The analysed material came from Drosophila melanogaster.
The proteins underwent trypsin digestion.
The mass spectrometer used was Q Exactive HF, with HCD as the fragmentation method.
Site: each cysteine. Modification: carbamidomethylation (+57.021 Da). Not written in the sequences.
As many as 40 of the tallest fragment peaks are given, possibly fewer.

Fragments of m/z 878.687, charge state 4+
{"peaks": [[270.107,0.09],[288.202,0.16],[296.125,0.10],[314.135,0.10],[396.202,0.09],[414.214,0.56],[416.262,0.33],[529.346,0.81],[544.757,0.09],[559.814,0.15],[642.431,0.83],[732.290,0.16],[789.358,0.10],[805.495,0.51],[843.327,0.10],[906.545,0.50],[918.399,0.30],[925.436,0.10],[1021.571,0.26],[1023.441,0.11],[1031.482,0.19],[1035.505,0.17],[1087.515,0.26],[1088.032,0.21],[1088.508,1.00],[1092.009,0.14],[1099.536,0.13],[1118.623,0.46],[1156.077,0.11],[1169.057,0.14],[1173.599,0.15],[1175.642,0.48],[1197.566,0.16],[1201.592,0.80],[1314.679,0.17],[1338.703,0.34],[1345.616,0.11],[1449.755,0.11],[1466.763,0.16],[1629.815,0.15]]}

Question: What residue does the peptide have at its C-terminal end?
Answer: R = arginine.

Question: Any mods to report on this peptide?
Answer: No modification to report.

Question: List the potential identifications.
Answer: YLHPDYELGLIQSESHYQYGPDTYLLQLR, high, 99%

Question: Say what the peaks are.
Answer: 270.107 internal GPD, 288.202 y(2), 296.125 internal PDT-H2O, 314.135 internal PDT, 396.202 b(3)-H2O, 414.214 b(3), 416.262 y(3), 529.346 y(4), 544.757 b(9)++, 559.814 y(9)++, 642.431 y(5), 789.358 b(6), 805.495 y(6), 906.545 y(7), 918.399 b(7), 1021.571 y(8), 1031.482 b(8), 1035.505 y(17)++, 1087.515 b(18)++, 1088.508 b(9), 1099.536 y(18)++, 1118.623 y(9), 1156.077 y(19)++, 1169.057 b(19)++, 1173.599 a(10), 1175.642 y(10), 1197.566 b(20)++, 1201.592 b(10), 1314.679 b(11), 1338.703 y(11), 1345.616 b(23)-NH3++, 1466.763 y(12), 1629.815 y(13)

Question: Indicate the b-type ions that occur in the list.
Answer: b3, b6, b7, b8, b9, b10, b11, b18, b19 and b20.

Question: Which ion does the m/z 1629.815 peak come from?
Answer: m/z 1629.815 is due to y(13), that is, the last 13 residues (YQYGPDTYLLQLR), charge 1+.

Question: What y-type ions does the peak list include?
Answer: y2, y3, y4, y5, y6, y7, y8, y9, y10, y11, y12, y13, y17, y18 and y19.